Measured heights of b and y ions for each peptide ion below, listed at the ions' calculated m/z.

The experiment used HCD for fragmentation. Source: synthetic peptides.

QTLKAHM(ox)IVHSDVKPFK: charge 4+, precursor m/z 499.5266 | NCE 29
```
147.1128[736] = y1
230.1135[75] = b2
294.1812[140] = y2
309.7023[909] = y5²⁺
343.1976[70] = b3
367.2158[79] = y6²⁺
391.2340[999] = y3
410.7318[502] = y7²⁺
470.2577[321] = b8²⁺
485.2589[188] = y12³⁺
492.9258[82] = b13³⁺
508.9379[150] = y13³⁺
519.3289[157] = y4
551.6362[214] = y14³⁺
585.3375[261] = y10²⁺
588.3214[219] = b10²⁺
589.3309[665] = y15³⁺
616.9978[270] = b16³⁺
618.3973[160] = y5
623.0135[447] = y16³⁺
658.8552[272] = y11²⁺
689.3508[117] = b12²⁺
727.3846[933] = y12²⁺
733.4243[175] = y6
762.9032[225] = y13²⁺
820.4564[395] = y7
```

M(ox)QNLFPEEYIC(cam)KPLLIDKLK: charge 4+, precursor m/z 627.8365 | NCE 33
```
147.1128[170] = y1
260.1969[124] = y2
276.1013[243] = b2
308.7050[29] = y5²⁺
388.2918[134] = y3
390.1442[403] = b3
447.6160[34] = y11³⁺
470.3155[100] = y8²⁺
503.2282[999] = b4
503.3188[154] = y4
534.3630[33] = y9²⁺
614.3783[236] = y10²⁺
616.4028[150] = y5
620.3497[290] = y15³⁺
650.2966[398] = b5
669.3726[33] = y16³⁺
670.9203[140] = y11²⁺
729.4869[101] = y6
752.4520[233] = y12²⁺
816.9733[187] = y13²⁺
876.3920[33] = b7
881.4946[130] = y14²⁺
930.0210[261] = y15²⁺
939.6237[464] = y8
1067.7188[63] = y9
1227.7494[85] = y10
```

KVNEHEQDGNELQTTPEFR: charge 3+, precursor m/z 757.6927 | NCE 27
```
274.6450[159] = y4²⁺
322.1874[187] = y2
490.7253[84] = b8²⁺
548.2827[652] = y4
576.2574[225] = b10²⁺
608.3151[129] = b5
640.7787[999] = b11²⁺
649.3304[310] = y5
697.3207[669] = b12²⁺
750.3781[964] = y6
761.3500[502] = b13²⁺
811.8739[126] = b14²⁺
862.3977[180] = b15²⁺
878.4366[879] = y7
991.5208[229] = y8
1393.6343[130] = b12
```

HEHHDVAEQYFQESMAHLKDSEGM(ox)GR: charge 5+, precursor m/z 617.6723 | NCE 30
```
175.1190[72] = y1
232.1404[12] = y2
267.1088[60] = b2
328.6304[188] = b5²⁺
378.1646[180] = b6²⁺
413.6832[199] = b7²⁺
436.1973[69] = y4
478.2045[255] = b8²⁺
504.7426[14] = y9²⁺
542.2338[999] = b9²⁺
573.2720[118] = y10²⁺
608.7906[121] = y11²⁺
613.6102[20] = y16³⁺
623.7654[423] = b10²⁺
652.2719[65] = y6
656.2535[26] = b5
674.3109[76] = y12²⁺
697.2996[63] = b11²⁺
717.8268[262] = y13²⁺
755.3220[59] = b6
767.2988[59] = y7
773.3517[90] = b19³⁺
782.3481[278] = y14²⁺
826.3591[94] = b7
846.3774[208] = y15²⁺
895.3938[101] = y8
919.9116[162] = y16²⁺
955.4017[91] = b8
1008.4778[72] = y9
1083.4602[65] = b9
```

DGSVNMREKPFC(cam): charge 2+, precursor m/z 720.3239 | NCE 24
```
173.0557[14] = b2
179.0485[301] = y1
260.0877[75] = b3
326.1169[90] = y2
359.1561[31] = b4
423.1697[850] = y3
541.2495[61] = y8²⁺
551.2646[54] = y4
557.7691[148] = b10²⁺
590.7837[71] = y9²⁺
631.3033[633] = b11²⁺
634.2997[96] = y10²⁺
662.8105[999] = y11²⁺
760.3406[30] = b7
836.4083[36] = y6
889.3832[70] = b8
967.4488[50] = y7
1017.4782[763] = b9
1081.4917[89] = y8
1114.5310[23] = b10
1261.5994[43] = b11
```

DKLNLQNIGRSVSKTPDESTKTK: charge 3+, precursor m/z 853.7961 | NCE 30
```
147.1128[207] = y1
244.1292[588] = b2
248.1605[484] = y2
357.2133[478] = b3
376.2554[168] = y3
453.2324[135] = y8²⁺
471.2562[168] = b4
477.3031[48] = y4
503.7562[34] = y9²⁺
564.3351[188] = y5
567.8037[37] = y10²⁺
576.8278[54] = b10²⁺
584.3402[149] = b5
611.3197[133] = y11²⁺
620.3439[125] = b11²⁺
669.8781[157] = b12²⁺
693.3777[313] = y6
712.3988[71] = b6
713.3940[145] = b13²⁺
777.4415[424] = b14²⁺
808.4047[89] = y7
810.9312[295] = y15²⁺
827.9654[442] = b15²⁺
867.4733[121] = y16²⁺
905.4575[893] = y8
924.4947[384] = y17²⁺
934.0052[155] = b17²⁺
939.5258[55] = b8
988.5240[526] = y18²⁺
998.5266[81] = b18²⁺
1006.5051[270] = y9
1045.0660[394] = y19²⁺
1092.5664[92] = b20²⁺
1102.0875[999] = y20²⁺
1134.6001[82] = y10
1156.6139[186] = b21²⁺
1158.6295[633] = y21²⁺
1221.6321[149] = y11
1338.7488[46] = b12
```

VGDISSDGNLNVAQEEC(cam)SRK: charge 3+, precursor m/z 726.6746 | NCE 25
```
147.1128[12] = y1
157.0972[51] = b2
272.1241[408] = b3
385.2082[84] = b4
390.2459[12] = y3
472.2402[45] = b5
504.2324[24] = y8²⁺
550.2766[14] = y4
559.2722[63] = b6
610.7880[15] = y10²⁺
667.3301[25] = y11²⁺
674.2991[20] = b7
679.3192[16] = y5
724.3516[21] = y12²⁺
752.8622[187] = y13²⁺
808.3618[32] = y6
810.3757[133] = y14²⁺
853.8918[371] = y15²⁺
897.4078[999] = y16²⁺
936.4203[31] = y7
953.9498[135] = y17²⁺
1007.4575[47] = y8
1011.4633[85] = y18²⁺
1039.9740[179] = y19²⁺
1106.5259[23] = y9
1220.5688[13] = y10
```